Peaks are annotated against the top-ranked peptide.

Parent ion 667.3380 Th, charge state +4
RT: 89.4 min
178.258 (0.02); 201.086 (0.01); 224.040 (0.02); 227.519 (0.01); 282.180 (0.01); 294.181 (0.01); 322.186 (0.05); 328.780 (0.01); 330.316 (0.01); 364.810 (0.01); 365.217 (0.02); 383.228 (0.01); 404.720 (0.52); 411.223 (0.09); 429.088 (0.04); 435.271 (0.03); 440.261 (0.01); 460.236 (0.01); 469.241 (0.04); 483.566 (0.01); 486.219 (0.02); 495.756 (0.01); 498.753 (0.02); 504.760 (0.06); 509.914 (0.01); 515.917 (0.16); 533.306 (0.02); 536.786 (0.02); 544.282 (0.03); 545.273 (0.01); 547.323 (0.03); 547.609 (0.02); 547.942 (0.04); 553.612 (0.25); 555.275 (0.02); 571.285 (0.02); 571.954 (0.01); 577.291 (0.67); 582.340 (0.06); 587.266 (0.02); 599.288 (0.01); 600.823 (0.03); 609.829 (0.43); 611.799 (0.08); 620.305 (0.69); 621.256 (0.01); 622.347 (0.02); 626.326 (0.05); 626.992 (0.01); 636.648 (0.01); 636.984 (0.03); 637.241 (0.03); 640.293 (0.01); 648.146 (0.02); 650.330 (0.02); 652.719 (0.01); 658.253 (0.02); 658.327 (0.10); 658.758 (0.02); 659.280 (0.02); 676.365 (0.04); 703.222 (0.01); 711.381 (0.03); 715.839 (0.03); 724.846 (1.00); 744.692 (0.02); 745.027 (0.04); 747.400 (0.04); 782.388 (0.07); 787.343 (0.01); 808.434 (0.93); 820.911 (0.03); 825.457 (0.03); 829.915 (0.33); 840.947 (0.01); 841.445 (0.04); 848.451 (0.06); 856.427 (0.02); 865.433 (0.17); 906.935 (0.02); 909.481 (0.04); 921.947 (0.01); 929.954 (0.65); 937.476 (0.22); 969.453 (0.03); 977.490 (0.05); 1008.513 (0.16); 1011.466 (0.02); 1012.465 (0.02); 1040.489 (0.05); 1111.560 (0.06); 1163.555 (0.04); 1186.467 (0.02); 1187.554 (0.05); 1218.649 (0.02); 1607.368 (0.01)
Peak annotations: 322.186 = y2, 435.271 = y3, 582.340 = y4, 711.381 = y5, 808.434 = y6, 404.720 = y6^2+, 937.476 = y7, 469.241 = y7^2+, 1008.513 = y8, 504.760 = y8^2+, 1218.649 = y10, 609.829 = y10^2+, 599.288 = b7, 498.753 = b11^2+, 611.799 = b13^2+, 724.846 = b15^2+, 483.566 = b15^3+, 515.917 = b16^3+, 829.915 = b17^2+, 553.612 = b17^3+, 865.433 = b18^2+, 577.291 = b18^3+, 929.954 = b19^2+, 620.305 = b19^3+, 744.692 = b22^3+, 782.388 = b23^3+, 460.236 = y7-H2O^2+, 495.756 = y8-H2O^2+, 600.823 = y10-H2O^2+, 715.839 = b15-H2O^2+, 820.911 = b17-H2O^2+, 856.427 = b18-H2O^2+, 201.086 = internal-AE, 282.180 = internal-PLA, 411.223 = internal-EPLA, 745.027 = b22^3+ isotope
First choice: RDGGAAASGPRPEPEPLAEPEFIFR
Probability: 0.99
Molecular formula: C118H180N34O37; Calculated mass: 2665.3249 Da; Explained intensity: 82%; Bond coverage: 12 of 24; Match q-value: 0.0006; Residues whose order the peaks leave open: R1-A7, S8-R11, P12-E13, P14-E15, F24-R25

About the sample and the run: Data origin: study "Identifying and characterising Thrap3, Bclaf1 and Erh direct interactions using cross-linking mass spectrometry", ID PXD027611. The sample comes from Mus musculus. Sample details: strain: mouse embryonic stem cells; material: nuclear extract; treatment: DSSO cross-linking; extract: anti-ARID1A immunoprecipitation, high-pH reversed-phase fractionated. Proteolysis: trypsin. Run on Orbitrap Fusion Lumos, fragmented with CID.